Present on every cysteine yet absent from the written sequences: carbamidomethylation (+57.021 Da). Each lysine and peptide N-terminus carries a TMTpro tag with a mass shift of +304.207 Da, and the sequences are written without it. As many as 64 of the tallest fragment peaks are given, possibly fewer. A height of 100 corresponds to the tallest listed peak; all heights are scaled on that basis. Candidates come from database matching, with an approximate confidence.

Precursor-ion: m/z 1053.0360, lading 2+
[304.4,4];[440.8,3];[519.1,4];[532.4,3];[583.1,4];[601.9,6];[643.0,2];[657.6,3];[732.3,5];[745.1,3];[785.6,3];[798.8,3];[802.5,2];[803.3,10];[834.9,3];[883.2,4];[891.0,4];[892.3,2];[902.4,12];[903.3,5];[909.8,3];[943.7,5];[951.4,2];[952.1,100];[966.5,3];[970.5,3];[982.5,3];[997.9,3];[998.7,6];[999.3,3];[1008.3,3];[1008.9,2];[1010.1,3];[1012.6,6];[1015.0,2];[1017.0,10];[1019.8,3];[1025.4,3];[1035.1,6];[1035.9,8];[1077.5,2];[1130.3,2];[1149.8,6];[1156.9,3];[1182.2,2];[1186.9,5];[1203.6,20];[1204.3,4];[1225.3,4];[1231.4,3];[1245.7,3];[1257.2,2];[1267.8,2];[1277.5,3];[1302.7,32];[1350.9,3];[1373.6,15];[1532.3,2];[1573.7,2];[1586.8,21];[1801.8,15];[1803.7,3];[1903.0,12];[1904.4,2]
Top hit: QVADEGDALVAGGVSQTPS
Estimated confidence: fairly high, 90%
PTMs: only the fixed ones
Molecular formula: C82[13C]7H146N22[15N]2O34
Error: -1.6 ppm
Bonds covered: 7 of 18
Specificity: one end was not made by the enzyme
Residues whose order the peaks leave open: Q1-V2, A3-L9, G12-V14, S15-Q16, P18-S19
Interpreted peaks:
519.1  y_5
532.4  b_2
732.3  y_8
803.3  y_9
902.4  y_10
903.3  y_10 isotope
1203.6  b_9
1302.7  b_10
1373.6  b_11
1573.7  y_17
1586.8  b_14
1801.8  b_16
1903.0  b_17

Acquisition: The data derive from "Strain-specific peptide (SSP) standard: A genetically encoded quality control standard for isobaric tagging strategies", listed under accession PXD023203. Taxon: Mus musculus. Mouse liver proteins digested with trypsin, peptides labelled with TMTpro 16-plex, pooled 1:1 across channels, C18 SPE; Orbitrap Eclipse LC-MS with hrMS2, SPS-MS3 or RTS-MS3 acquisition, with or without FAIMS. Experimental condition: material: liver; mixed channels: liver from 8 mouse strains (129S1/SvImJ, A/J, C57BL/6J, CAST/EiJ, NOD/ShiLtJ, NZO/HlLtJ, PWK/PhJ, WSB/EiJ). Enzyme: trypsin. Spectra were recorded on Orbitrap Eclipse using CID fragmentation. MS2 resolution: low (0.5 m/z tolerance).